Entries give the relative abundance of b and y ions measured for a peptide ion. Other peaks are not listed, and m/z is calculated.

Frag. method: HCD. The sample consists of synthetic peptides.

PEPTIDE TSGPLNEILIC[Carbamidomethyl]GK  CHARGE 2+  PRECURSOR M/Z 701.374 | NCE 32
147.1128 <7> [y1]
189.0870 <8> [b2]
204.1343 <26> [y2]
246.1084 <3> [b3]
343.1612 <3> [b4]
364.1649 <100> [y3]
456.2453 <5> [b5]
477.2490 <46> [y4]
578.8234 <31> [y10++]
590.3331 <51> [y5]
607.3341 <15> [y11++]
650.8501 <1> [y12++]
699.3308 <4> [b7]
703.4171 <42> [y6]
812.4149 <3> [b8]
832.4597 <31> [y7]
925.4989 <3> [b9]
946.5026 <57> [y8]
1059.5867 <16> [y9]
1156.6394 <9> [y10]
1213.6609 <12> [y11]
1300.6930 <1> [y12]

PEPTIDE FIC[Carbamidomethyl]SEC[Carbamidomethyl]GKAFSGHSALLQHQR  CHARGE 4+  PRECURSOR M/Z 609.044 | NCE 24
261.1598 <11> [b2]
421.1904 <3> [b3]
568.2950 <2> [y4]
599.6373 <2> [y16+++]
642.6515 <2> [y17+++]
671.6622 <13> [y18+++]
725.0057 <100> [y19+++]
726.3787 <2> [y13++]
762.7004 <7> [y20+++]

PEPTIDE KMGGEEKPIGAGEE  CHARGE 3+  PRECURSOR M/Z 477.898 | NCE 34
148.0604 <100> [y1]
260.1427 <4> [b2]
277.1030 <2> [y2]
317.1642 <1> [b3]
334.1245 <1> [y3]
374.1856 <1> [b4]
429.2129 <3> [b8++]
485.7549 <3> [b9++]
503.2282 <5> [b5]
514.2657 <7> [b10++]
549.7842 <6> [b11++]
578.2950 <8> [b12++]
632.2708 <14> [b6]
642.8163 <8> [b13++]
760.3658 <9> [b7]
970.5026 <2> [b9]

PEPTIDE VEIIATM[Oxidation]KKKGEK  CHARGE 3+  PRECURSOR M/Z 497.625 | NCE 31
147.1128 <3> [y1]
229.1183 <56> [b2]
333.1768 <4> [y3]
342.2024 <8> [b3]
461.2718 <3> [y4]
483.2761 <8> [y8++]
518.7946 <30> [y9++]
575.3367 <54> [y10++]
589.3668 <2> [y5]
631.8787 <100> [y11++]
696.4000 <49> [y12++]
717.4617 <2> [y6]
965.5448 <2> [y8]
1036.5819 <6> [y9]

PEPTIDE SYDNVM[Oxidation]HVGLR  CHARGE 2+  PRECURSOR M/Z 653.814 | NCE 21
175.1190 <22> [y1]
251.1026 <13> [b2]
345.2245 <75> [y3]
444.2929 <22> [y4]
471.2529 <73> [y8++]
480.1725 <12> [b4]
528.7664 <100> [y9++]
579.2409 <24> [b5]
581.3518 <43> [y5]
610.2980 <22> [y10++]
728.3872 <65> [y6]
827.4556 <17> [y7]
863.3352 <22> [b7]
941.4985 <11> [y8]
962.4036 <41> [b8]
1056.5255 <29> [y9]
1132.5092 <21> [b10]

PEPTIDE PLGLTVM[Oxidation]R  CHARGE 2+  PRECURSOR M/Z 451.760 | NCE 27
175.1190 <2> [y1]
211.1441 <30> [b2]
268.1656 <13> [b3]
322.1544 <1> [y2]
381.2496 <5> [b4]
403.2336 <2> [y7++]
421.2228 <4> [y3]
522.2704 <19> [y4]
635.3545 <7> [y5]
692.3760 <100> [y6]
805.4600 <34> [y7]

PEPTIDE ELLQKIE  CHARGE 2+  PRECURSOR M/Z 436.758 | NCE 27
148.0604 <56> [y1]
243.1339 <37> [b2]
259.1526 <2> [y4++]
261.1445 <14> [y2]
315.6947 <52> [y5++]
356.2180 <2> [b3]
363.2314 <10> [b6++]
389.2395 <99> [y3]
517.2980 <91> [y4]
612.3715 <6> [b5]
630.3821 <100> [y5]
725.4556 <12> [b6]
743.4662 <3> [y6]

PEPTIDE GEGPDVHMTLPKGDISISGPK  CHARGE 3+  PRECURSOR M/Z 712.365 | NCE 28
147.1128 <5> [y1]
187.0713 <41> [b2]
244.0928 <14> [b3]
244.1656 <11> [y2]
301.1870 <14> [y3]
388.2191 <16> [y4]
456.1725 <5> [b5]
501.2849 <14> [y10++]
549.8113 <100> [y11++]
555.2409 <8> [b6]
588.3351 <19> [y6]
606.3533 <14> [y12++]
656.8772 <14> [y13++]
660.3243 <5> [b13++]
692.2998 <11> [b7]
717.8377 <5> [b14++]
722.3974 <32> [y14++]
790.9269 <95> [y15++]
816.4462 <14> [y8]
823.3403 <5> [b8]
840.4611 <30> [y16++]
873.4677 <89> [y9]
897.9745 <19> [y17++]
924.3880 <11> [b9]
946.5009 <27> [y18++]
975.0117 <78> [y19++]
1001.5626 <14> [y10]
1037.4720 <43> [b10]
1098.6154 <38> [y11]
1211.6995 <5> [y12]
1312.7471 <5> [y13]

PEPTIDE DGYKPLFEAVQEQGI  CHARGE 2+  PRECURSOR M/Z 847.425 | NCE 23
132.1019 <5> [y1]
189.1234 <13> [y2]
317.1819 <53> [y3]
336.1190 <15> [b3]
446.2245 <28> [y4]
464.2140 <15> [b4]
475.7346 <4> [b8++]
511.2531 <25> [b9++]
560.7873 <32> [b10++]
574.2831 <58> [y5]
624.8166 <20> [b11++]
673.3515 <15> [y6]
674.3508 <23> [b6]
679.8694 <5> [y12++]
689.3379 <51> [b12++]
744.3887 <19> [y7]
753.3672 <40> [b13++]
761.4010 <3> [y13++]
781.8779 <73> [b14++]
789.9117 <2> [y14++]
821.4192 <29> [b7]
873.4312 <12> [y8]
950.4618 <33> [b8]
1020.4996 <9> [y9]
1021.4989 <44> [b9]
1120.5674 <100> [b10]
1230.6365 <27> [y11]
1248.6259 <49> [b11]
1358.7314 <3> [y12]
1377.6685 <37> [b12]
1505.7271 <3> [b13]
1562.7485 <1> [b14]

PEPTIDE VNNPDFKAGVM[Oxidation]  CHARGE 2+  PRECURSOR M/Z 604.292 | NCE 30
166.0532 <32> [y1]
214.1186 <61> [b2]
328.1616 <22> [b3]
393.1802 <7> [y4]
440.7153 <34> [y8++]
497.7368 <9> [y9++]
521.2752 <11> [y5]
668.3436 <15> [y6]
783.3705 <16> [y7]
880.4233 <100> [y8]
994.4662 <17> [y9]

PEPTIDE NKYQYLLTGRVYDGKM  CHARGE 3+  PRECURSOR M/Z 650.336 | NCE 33
136.0744 <100> [imm Y]
150.0583 <77> [y1]
243.1452 <52> [b2]
278.1533 <18> [y2]
335.1747 <50> [y3]
406.2085 <46> [b3]
450.2017 <5> [y4]
513.7555 <7> [y9++]
534.2671 <18> [b4]
570.2975 <11> [y10++]
619.3380 <12> [b10++]
626.8395 <11> [y11++]
697.3304 <25> [b5]
708.3712 <23> [y12++]
750.4039 <5> [b12++]
772.4005 <25> [y13++]
807.9174 <18> [b13++]
810.4145 <18> [b6]
836.4281 <16> [b14++]
853.9322 <45> [y14++]
900.4756 <9> [b15++]
925.4560 <14> [y8]
1026.5037 <29> [y9]
1081.5676 <16> [b9]
1139.5878 <36> [y10]
1252.6719 <14> [y11]
1415.7351 <16> [y12]

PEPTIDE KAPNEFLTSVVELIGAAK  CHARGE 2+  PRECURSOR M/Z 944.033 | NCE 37
147.1128 <31> [y1]
200.1394 <15> [b2]
218.1499 <44> [y2]
289.1870 <18> [y3]
346.2085 <100> [y4]
459.2926 <41> [y5]
540.2776 <7> [b5]
544.2928 <5> [b10++]
572.3766 <27> [y6]
658.3483 <8> [b12++]
687.3461 <8> [b6]
701.4192 <21> [y7]
800.4876 <28> [y8]
844.4669 <8> [y16++]
899.5560 <12> [y9]
901.4778 <6> [b8]
986.5881 <31> [y10]
988.5098 <16> [b9]
1087.6357 <66> [y11]
1186.6466 <10> [b11]
1200.7198 <19> [y12]
1315.6892 <20> [b12]
1347.7882 <15> [y13]

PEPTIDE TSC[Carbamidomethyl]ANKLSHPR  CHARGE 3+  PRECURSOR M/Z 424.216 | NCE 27
175.1190 <4> [y1]
189.0870 <19> [b2]
205.1190 <2> [y3++]
248.6350 <3> [y4++]
272.1717 <20> [y2]
305.1770 <3> [y5++]
369.2245 <4> [y6++]
409.2306 <10> [y3]
426.2459 <7> [y7++]
461.7645 <30> [y8++]
496.2627 <24> [y4]
541.7798 <100> [y9++]
548.7639 <2> [b10++]
585.2958 <54> [y10++]
609.3467 <18> [y5]
662.2927 <2> [b6]
737.4417 <2> [y6]
851.4846 <4> [y7]

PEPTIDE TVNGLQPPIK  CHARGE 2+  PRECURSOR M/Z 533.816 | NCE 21
147.1128 <2> [y1]
201.1234 <50> [b2]
315.1663 <7> [b3]
372.1878 <3> [b4]
433.7584 <25> [y8++]
454.3024 <27> [y4]
483.2926 <2> [y9++]
485.2718 <3> [b5]
582.3610 <12> [y5]
613.3304 <7> [b6]
695.4450 <5> [y6]
752.4665 <19> [y7]
866.5094 <100> [y8]
920.5200 <2> [b9]